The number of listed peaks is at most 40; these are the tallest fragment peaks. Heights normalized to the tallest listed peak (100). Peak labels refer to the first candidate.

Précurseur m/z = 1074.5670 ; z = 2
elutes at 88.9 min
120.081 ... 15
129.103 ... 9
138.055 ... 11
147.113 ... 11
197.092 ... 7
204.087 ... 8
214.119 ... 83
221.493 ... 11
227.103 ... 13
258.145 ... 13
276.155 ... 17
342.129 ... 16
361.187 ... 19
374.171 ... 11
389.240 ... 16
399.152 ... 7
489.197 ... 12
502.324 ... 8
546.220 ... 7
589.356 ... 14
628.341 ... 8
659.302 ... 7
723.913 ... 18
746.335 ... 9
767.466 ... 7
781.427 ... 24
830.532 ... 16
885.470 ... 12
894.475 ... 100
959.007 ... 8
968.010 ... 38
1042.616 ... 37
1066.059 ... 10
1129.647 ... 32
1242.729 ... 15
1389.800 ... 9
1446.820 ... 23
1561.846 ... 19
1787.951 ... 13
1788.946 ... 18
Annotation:
| m/z | ion |
|---|---|
| 120.081 | immonium F |
| 129.103 | y1-H2O |
| 147.113 | y1 |
| 197.092 | b2-NH3 |
| 214.119 | b2 |
| 227.103 | int(PE) |
| 258.145 | y2-H2O |
| 276.155 | y2 |
| 342.129 | int(PEN[Deamidated]) |
| 361.187 | b3 |
| 374.171 | int(FPE) |
| 389.240 | y3 |
| 399.152 | int(PEN[Deamidated]G) |
| 489.197 | int(FPEN[Deamidated]) |
| 502.324 | y4 |
| 546.220 | int(PEN[Deamidated]GF) |
| 589.356 | y5 |
| 659.302 | int(PEN[Deamidated]GFL) |
| 723.913 | y13++ |
| 781.427 | y14++ |
| 830.532 | y7 |
| 885.470 | y16-H2O++ |
| 894.475 | y16++ |
| 959.007 | y17-H2O++ |
| 968.010 | y17++ |
| 1042.616 | y9 |
| 1066.059 | prec-NH3++ |
| 1129.647 | y10 |
| 1242.729 | y11 |
| 1389.800 | y12 |
| 1446.820 | y13 |
| 1561.846 | y14 |
| 1787.951 | y16 |
| 1788.946 | y16 isotope |
Match: VNFPEN[Deamidated]GFLSPDKLSLLEK (0.99)
Modifications: deamidation on N6
Calculated mass: 2147.1150 Da
Precursor error: +2.1 ppm
Explained intensity: 93%
Cleavages seen: 14 of 18
Protein match: DnaJ homolog subfamily A member 1 (DNAJA1, P31689)
Measured neutral mass: 2147.119 Da
Residues the ladder does not order: V1-N2, P4-E5, P11-D12, K13-L14

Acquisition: Sample organism: Homo sapiens. Experimental condition: material: kidney tissue; method: LC-MS/MS, Q Exactive HF. Digestion of the proteins employed trypsin. Acquired with HCD fragmentation.